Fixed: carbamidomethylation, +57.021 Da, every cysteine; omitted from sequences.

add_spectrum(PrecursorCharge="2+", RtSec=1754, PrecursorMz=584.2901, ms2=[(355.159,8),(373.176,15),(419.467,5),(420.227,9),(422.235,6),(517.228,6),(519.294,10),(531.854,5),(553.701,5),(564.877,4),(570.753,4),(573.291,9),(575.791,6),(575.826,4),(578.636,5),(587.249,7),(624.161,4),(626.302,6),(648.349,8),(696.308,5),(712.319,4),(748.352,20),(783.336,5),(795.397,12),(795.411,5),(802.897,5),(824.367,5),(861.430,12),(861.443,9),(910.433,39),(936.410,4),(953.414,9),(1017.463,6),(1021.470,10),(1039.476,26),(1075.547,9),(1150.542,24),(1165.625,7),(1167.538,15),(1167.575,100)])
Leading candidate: KEN[Deamidated]FEVLCK
P(correct): 0.99
Runners-up: none in contention
Formula: C51H82N12O17S | Mass error: +1.3 ppm | Bonds covered: 8 of 8 | Organism: Bos taurus | Measured neutral mass: 1166.566 Da | Order not shown by the fragments: none
Fragment ions: {"355.159": "b3-H2O", "373.176": "b3", "420.227": "y3", "519.294": "y4", "648.349": "y5", "748.352": "b6", "795.411": "y6", "861.430": "b7", "910.433": "y7", "1021.470": "b8", "1039.476": "y8", "1167.575": "prec"}

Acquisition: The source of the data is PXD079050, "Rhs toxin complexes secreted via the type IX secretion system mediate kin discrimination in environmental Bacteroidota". The sample is from Chryseobacterium nematophagum. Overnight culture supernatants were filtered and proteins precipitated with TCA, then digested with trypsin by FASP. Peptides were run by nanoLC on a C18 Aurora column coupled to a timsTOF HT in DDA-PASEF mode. Conditions of this sample: material: culture supernatant (secreted proteins); time: overnight culture; extract: TCA precipitation. The digestion used trypsin. The instrument was timsTOF HT.